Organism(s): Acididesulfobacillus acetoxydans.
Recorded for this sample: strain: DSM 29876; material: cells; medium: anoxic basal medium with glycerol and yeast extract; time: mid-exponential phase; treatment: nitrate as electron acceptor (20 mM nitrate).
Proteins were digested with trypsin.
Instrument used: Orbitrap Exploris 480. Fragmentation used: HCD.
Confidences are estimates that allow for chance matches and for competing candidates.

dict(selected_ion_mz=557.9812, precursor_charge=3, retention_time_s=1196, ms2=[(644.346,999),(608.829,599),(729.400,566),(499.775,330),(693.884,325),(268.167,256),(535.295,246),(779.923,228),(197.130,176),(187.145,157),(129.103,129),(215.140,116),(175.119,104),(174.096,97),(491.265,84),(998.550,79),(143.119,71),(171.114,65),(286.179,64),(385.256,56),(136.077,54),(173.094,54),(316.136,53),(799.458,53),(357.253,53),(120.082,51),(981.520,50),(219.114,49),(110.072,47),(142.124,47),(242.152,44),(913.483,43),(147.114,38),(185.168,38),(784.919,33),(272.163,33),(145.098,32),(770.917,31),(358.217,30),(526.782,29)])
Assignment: ITAVAFAPGESSRPLR (secure)
Modifications: none | Calculated mass: 1670.9104 Da | Intensity explained: 88% | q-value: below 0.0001 | Protein: AIR synthase related protein, C-terminal domain (DEACI_1918, A0A8S0WNE0) | Organism: Acididesulfobacillus acetoxydans | Precursor neutral mass: 1670.922 Da
Fragment assignments: 175.119 = y1 | 385.256 = y3 | 358.217 = y6^2 | 998.550 = y9 | 499.775 = y9^2 | 535.295 = y10^2 | 608.829 = y11^2 | 693.884 = y13^2 | 729.400 = y14^2 | 779.923 = y15^2 | 215.140 = b2 | 286.179 = b3 | 644.346 = b13^2 | 981.520 = y9-17 | 491.265 = y9-17^2 | 526.782 = y10-17^2 | 770.917 = y15-18^2 | 197.130 = b2-18 | 268.167 = b3-18 | 187.145 = a2 | 143.119 = internal-AV-28 | 145.098 = internal-TA-28 | 171.114 = internal-AV | 173.094 = internal-TA | 219.114 = internal-AF | 242.152 = internal-AVA | 272.163 = internal-TAV | 120.082 = immonium F